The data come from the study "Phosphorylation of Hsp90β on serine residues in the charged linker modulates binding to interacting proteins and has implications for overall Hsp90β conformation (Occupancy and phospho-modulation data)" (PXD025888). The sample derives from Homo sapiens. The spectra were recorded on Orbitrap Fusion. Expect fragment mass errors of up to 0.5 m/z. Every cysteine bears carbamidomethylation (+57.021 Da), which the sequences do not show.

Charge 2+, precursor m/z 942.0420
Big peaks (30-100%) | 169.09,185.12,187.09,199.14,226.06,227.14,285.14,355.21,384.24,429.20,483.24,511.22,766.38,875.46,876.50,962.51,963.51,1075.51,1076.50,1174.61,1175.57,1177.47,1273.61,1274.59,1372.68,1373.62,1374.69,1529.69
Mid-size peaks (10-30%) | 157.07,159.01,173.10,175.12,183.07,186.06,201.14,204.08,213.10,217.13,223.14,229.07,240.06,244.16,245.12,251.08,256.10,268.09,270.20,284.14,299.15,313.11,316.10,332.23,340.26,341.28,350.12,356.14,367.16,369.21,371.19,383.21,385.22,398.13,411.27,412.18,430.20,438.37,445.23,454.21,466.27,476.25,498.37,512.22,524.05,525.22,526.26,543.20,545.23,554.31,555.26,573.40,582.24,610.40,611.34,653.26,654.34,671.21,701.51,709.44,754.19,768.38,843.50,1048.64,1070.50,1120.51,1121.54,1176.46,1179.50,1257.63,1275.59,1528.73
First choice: ILQGVVVVLSGFQNPFR(+10)
Estimated probability: 0.99
Modified residues: a heavy SILAC label on R17
Chemical formula: C82[13C]6H141N19[15N]4O22
Theoretical neutral mass: 1882.0704 Da
Precursor error: -0.5 ppm
Explained intensity: 42%
Protein: DNA repair protein XRCC1 (XRCC1, P18887)
Residues whose order the peaks leave open: G11-F12
Fragment assignments:
mz,ion
185.12,y1+
199.14,a2+
227.14,b2+
332.23,y2+
355.21,b3+
384.24,a4+
411.27,y3-H2O+
412.18,b4+
429.20,y3+
511.22,b5+
543.20,y4+
610.40,b6+
653.26,y5-H2O+
671.21,y5+
709.44,b7+
875.46,y7+
876.50,y7+ isotope
962.51,y8+
963.51,y8+ isotope
1048.64,b11-NH3+
1075.51,y9+
1076.50,y9+ isotope
1174.61,y10+
1175.57,y10+ isotope
1273.61,y11+
1274.59,y11+ isotope
1372.68,y12+
1528.73,y14+